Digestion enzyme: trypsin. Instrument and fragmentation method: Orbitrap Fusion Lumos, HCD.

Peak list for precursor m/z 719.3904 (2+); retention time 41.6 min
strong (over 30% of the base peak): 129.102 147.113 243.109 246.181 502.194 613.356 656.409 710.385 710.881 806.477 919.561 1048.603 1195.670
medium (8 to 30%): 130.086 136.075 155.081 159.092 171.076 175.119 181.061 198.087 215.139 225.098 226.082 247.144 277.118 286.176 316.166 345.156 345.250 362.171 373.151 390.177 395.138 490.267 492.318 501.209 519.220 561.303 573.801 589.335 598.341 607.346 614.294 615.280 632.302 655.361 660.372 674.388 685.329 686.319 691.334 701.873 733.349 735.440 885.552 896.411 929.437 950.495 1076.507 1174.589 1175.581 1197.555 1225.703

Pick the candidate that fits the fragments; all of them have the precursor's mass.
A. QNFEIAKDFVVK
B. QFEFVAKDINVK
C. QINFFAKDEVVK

Answer: A

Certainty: high, 99%
Fragment matches: y1 = 147.113 | y2 = 246.181 | y3 = 345.250 | y4 = 492.318 | y5 = 607.346 | y6 = 735.440 | y7 = 806.477 | y8 = 919.561 | y9 = 1048.603 | y10 = 1195.670 | y10^2 = 598.341 | y11^2 = 655.361 | b2 = 243.109 | b3 = 390.177 | b4 = 519.220 | b5 = 632.302 | y1-H2O = 129.102 | y1-NH3 = 130.086 | y5-H2O = 589.335 | b2-H2O = 225.098 | b2-NH3 = 226.082 | b3-NH3 = 373.151 | b4-H2O = 501.209 | b4-NH3 = 502.194 | b5-H2O = 614.294 | b5-NH3 = 615.280 | b6-H2O = 685.329 | b6-NH3 = 686.319 | b8-NH3 = 929.437 | b9-NH3 = 1076.507 | b10-H2O = 1174.589 | b10-NH3 = 1175.581 | p-H2O^2 = 710.385 | p-NH3^2 = 710.881 | int FV = 247.144 | int FE = 277.118 | int DFV = 362.171 | int KDFV = 490.267